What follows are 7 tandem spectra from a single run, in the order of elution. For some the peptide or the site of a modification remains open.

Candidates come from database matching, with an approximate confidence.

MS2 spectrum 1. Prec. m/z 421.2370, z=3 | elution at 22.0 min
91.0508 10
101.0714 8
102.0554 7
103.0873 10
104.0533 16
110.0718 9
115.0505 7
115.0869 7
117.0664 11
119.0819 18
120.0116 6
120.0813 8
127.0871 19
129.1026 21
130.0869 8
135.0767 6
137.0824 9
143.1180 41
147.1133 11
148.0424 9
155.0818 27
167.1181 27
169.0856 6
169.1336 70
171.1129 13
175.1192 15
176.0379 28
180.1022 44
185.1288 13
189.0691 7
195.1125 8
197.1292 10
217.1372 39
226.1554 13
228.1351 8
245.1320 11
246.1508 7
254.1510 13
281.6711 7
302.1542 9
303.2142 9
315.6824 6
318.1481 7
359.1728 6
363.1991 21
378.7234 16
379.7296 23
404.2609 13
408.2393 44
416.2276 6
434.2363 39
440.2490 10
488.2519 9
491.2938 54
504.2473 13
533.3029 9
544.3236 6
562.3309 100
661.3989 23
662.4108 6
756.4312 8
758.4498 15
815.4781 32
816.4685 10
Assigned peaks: -
Leading candidate: no confident match

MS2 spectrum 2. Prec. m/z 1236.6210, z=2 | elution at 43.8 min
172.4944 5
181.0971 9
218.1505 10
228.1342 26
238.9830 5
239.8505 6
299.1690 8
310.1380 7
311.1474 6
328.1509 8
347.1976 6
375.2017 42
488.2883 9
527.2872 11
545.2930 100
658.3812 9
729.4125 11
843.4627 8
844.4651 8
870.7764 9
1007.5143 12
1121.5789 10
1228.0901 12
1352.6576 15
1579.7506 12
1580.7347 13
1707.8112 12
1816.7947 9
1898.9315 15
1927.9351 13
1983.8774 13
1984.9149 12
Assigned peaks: [(218.1505, "y2"), (347.1976, "y3"), (545.2930, "y5"), (658.3812, "y6"), (729.4125, "y7"), (843.4627, "y8"), (1579.7506, "y15"), (1707.8112, "y16"), (228.1342, "b2"), (375.2017, "b3"), (488.2883, "b4"), (1007.5143, "b8"), (527.2872, "y5-H2O"), (310.1380, "internal PTE-H2O"), (328.1509, "internal PTE"), (844.4651, "y8 M+1")]
Leading candidate: LNFIFEKDTQDGGYNALPTEAK picked at isotope +1
Confidence: 65%
Alternative assignments: LNFIFEKDTQ(+0.98)DGGYNALPTEAK (20%)
The extra dalton could be deamidation or an isotope peak.

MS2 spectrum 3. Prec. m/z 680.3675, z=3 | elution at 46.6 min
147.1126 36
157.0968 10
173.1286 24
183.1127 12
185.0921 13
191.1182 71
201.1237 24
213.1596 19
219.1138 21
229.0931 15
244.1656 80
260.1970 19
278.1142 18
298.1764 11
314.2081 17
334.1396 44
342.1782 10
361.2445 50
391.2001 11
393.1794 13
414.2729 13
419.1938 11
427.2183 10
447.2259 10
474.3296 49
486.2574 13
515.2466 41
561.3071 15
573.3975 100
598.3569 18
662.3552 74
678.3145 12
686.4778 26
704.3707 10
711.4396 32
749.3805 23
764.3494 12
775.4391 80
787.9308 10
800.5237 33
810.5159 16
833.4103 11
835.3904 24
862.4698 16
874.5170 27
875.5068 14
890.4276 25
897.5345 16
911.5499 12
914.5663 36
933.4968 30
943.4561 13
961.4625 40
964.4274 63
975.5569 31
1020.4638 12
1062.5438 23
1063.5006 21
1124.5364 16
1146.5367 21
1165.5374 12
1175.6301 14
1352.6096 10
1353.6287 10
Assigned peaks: [(147.1126, "y1"), (260.1970, "y2"), (361.2445, "y3"), (474.3296, "y4"), (573.3975, "y5"), (686.4778, "y6"), (800.5237, "y7"), (914.5663, "y8"), (219.1138, "b2"), (334.1396, "b3"), (447.2259, "b4"), (833.4103, "b7"), (890.4276, "b8"), (961.4625, "b9"), (1124.5364, "b10"), (1352.6096, "b12"), (897.5345, "y8-NH3"), (787.9308, "y14-NH3++"), (943.4561, "b9-H2O"), (191.1182, "a2"), (314.2081, "internal VIT"), (342.1782, "internal NNI"), (486.2574, "internal DIKE")]
Leading candidate: AFDIKEEGAYNNIVITLK picked at isotope +1
Confidence: 99%
Calculated monoisotopic mass: 2037.0783 Da
Bond coverage: 14 of 17

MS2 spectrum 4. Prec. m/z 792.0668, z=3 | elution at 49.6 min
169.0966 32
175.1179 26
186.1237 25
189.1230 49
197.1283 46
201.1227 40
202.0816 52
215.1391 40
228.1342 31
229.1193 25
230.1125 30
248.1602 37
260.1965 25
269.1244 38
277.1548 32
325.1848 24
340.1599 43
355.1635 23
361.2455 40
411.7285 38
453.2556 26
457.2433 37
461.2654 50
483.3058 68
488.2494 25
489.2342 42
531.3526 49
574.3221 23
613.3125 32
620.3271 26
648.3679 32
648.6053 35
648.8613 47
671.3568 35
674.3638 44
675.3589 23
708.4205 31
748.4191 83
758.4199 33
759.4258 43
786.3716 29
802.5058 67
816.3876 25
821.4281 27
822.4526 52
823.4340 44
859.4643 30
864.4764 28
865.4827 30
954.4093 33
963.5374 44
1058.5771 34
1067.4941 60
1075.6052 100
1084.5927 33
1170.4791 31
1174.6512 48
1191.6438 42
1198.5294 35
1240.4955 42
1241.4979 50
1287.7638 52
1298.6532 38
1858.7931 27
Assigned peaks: [(248.1602, "y2"), (361.2455, "y3"), (531.3526, "y5"), (802.5058, "y8"), (1075.6052, "y11"), (1174.6512, "y12"), (202.0816, "b2"), (954.4093, "b9"), (1067.4941, "b10"), (1198.5294, "b11"), (1058.5771, "y11-NH3"), (758.4199, "y15-H2O++"), (822.4526, "y16-H2O++")]
Leading candidate: NSSGYAMKDLMVGSEGTLGIITK picked at isotope +2
Confidence: 90%
Calculated monoisotopic mass: 2371.1763 Da
Bond coverage: 9 of 22

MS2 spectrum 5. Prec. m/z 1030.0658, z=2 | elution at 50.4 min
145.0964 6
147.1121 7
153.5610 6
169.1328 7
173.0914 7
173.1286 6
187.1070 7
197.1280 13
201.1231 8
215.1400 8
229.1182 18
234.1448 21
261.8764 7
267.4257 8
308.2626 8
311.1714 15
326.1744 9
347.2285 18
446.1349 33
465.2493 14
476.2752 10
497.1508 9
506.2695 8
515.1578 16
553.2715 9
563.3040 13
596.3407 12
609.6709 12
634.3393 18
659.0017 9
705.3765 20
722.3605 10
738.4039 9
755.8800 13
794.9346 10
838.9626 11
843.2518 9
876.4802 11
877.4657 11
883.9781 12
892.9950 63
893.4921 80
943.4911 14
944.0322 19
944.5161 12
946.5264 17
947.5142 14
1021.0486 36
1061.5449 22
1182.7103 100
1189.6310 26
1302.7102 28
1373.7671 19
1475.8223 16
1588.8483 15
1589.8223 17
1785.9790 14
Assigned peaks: [(147.1121, "y1"), (234.1448, "y2"), (347.2285, "y3"), (476.2752, "y4"), (563.3040, "y5"), (634.3393, "y6"), (705.3765, "y7"), (946.5264, "y10"), (1061.5449, "y11"), (1189.6310, "y12"), (1302.7102, "y13"), (1373.7671, "y14"), (1588.8483, "y16"), (794.9346, "y16++"), (892.9950, "y18++"), (173.0914, "b2"), (465.2493, "y10-NH3++"), (883.9781, "y18-H2O++"), (947.5142, "b20-H2O++"), (145.0964, "a2"), (1021.0486, "prec-NH3++"), (169.1328, "internal PV-CO"), (173.1286, "internal LS-CO"), (197.1280, "internal PV"), (201.1231, "internal LS"), (311.1714, "internal PVN"), (596.3407, "internal PVNTAL"), (893.4921, "y18++ M+1")]
Leading candidate: TATPVNTALKDAGIAASELSK picked at isotope +1
Confidence: 99%
Calculated monoisotopic mass: 2057.1004 Da
Bond coverage: 15 of 20

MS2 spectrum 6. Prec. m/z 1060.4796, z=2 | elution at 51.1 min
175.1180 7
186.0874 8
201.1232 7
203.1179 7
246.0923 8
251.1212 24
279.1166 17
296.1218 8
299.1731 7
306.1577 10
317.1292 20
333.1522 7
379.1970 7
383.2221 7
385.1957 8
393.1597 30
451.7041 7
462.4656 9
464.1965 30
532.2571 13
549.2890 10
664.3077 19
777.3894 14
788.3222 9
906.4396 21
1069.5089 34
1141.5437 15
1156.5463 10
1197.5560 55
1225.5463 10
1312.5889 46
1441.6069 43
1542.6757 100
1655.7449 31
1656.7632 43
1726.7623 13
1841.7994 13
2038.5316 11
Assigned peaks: [(175.1180, "y1"), (306.1577, "y2"), (664.3077, "y5"), (777.3894, "y6"), (906.4396, "y7"), (1069.5089, "y8"), (1197.5560, "y10"), (1312.5889, "y11"), (1441.6069, "y12"), (1542.6757, "y13"), (1655.7449, "y14"), (1726.7623, "y15"), (279.1166, "b2"), (393.1597, "b3"), (464.1965, "b4"), (251.1212, "a2"), (186.0874, "internal NA"), (246.0923, "internal MN"), (299.1731, "internal NAL"), (317.1292, "internal MNA")]
Leading candidate: FMNALTEDGAYEITQEMR picked at isotope +1
Confidence: 99%
Calculated monoisotopic mass: 2117.9398 Da
Bond coverage: 13 of 17

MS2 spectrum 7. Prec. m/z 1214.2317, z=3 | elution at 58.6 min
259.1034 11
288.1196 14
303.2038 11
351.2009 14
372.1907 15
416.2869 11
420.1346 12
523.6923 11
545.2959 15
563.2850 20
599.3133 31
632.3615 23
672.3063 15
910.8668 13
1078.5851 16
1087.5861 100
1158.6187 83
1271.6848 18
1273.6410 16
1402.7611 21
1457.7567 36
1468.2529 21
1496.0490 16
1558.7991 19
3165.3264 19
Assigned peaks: [(303.2038, "y3"), (416.2869, "y4"), (632.3615, "y6"), (1087.5861, "y10"), (1158.6187, "y11"), (1271.6848, "y12"), (1457.7567, "y14"), (1558.7991, "y15"), (259.1034, "b3"), (372.1907, "b4"), (599.3133, "b6"), (288.1196, "internal TGE"), (672.3063, "internal PNMLTD")]
Leading candidate: GSNINIGAENM(+15.99)YYEESGAYTGEIAPNMLTDLGVK picked at isotope +3
Confidence: 75%
Alternative assignments: GSNINIGAEN(+0.98)M(+15.99)YYEESGAYTGEIAPNMLTDLGVK picked at isotope +2 (10%)
The extra dalton could be deamidation or an isotope peak.

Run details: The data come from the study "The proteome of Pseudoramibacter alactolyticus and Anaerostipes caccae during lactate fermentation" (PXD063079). The study's record names Anaerostipes caccae and Pseudoramibacter alactolyticus. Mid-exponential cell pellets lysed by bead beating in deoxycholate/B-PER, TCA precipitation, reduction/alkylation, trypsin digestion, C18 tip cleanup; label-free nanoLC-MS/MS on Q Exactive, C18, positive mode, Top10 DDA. Experimental condition: material: cells; time: mid-exponential phase. The proteins underwent trypsin digestion. Which instrument and fragmentation? Q Exactive and HCD.